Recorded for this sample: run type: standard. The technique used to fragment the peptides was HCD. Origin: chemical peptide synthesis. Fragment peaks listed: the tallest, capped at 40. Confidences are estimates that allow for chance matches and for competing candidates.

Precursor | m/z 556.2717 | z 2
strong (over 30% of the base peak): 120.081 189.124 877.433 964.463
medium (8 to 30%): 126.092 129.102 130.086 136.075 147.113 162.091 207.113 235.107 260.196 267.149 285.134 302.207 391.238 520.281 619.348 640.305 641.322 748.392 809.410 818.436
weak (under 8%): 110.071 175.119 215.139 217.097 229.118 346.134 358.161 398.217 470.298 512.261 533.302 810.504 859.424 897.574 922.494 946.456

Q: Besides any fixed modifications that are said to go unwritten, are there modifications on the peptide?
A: No, there is none to report.

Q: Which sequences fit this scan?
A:
* FSEEVEMLK, secure

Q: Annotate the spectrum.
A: immonium F (120.081); y1-H2O+ (129.102); y1-NH3+ (130.086); y1+ (147.113); a2+ (207.113); b2-H2O+ (217.097); EV internal (229.118); b2+ (235.107); y2+ (260.196); EEV internal (358.161); y3+ (391.238); y4+ (520.281); y5+ (619.348); y6+ (748.392); y7-H2O+ (859.424); y7+ (877.433); y8-H2O+ (946.456); y8+ (964.463)

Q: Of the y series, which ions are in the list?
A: y1, y2, y3, y4, y5, y6, y7 and y8.